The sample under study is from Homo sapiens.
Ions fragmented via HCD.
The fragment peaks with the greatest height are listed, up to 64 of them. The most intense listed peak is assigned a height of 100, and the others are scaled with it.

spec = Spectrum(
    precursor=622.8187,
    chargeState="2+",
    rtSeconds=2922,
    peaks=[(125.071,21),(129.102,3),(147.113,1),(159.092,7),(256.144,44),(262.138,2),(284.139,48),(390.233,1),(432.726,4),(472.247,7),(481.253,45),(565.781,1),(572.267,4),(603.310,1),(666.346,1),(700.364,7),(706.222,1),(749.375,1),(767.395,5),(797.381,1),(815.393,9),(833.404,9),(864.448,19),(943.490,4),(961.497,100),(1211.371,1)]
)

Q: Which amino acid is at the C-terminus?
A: It is lysine (K).

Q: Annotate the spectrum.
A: 147.11 (y1+) | 262.14 (y2+) | 390.23 (y3+) | 666.35 (y5+) | 767.40 (y6+) | 864.45 (y7+) | 432.73 (y7++) | 961.50 (y8+) | 481.25 (y8++) | 284.14 (b2+) | 129.10 (y1-H2O+) | 749.38 (y6-H2O+) | 943.49 (y8-H2O+) | 472.25 (y8-H2O++) | 565.78 (y9-NH3++) | 256.14 (a2+) | 572.27 (internal PPTFE) | 603.31 (internal PTFEK) | 700.36 (internal PPTFEK) | 159.09 (immonium W)

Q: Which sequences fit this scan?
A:
1. PWPPTFEKDK [99%]

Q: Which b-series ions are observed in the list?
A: b2.

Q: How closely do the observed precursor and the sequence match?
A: Expected m/z 622.8191; deviation -0.7 ppm.

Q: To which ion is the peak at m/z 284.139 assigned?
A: At m/z 284.139 the ion is b2+, which denotes the first 2 residues (PW), charge 1+.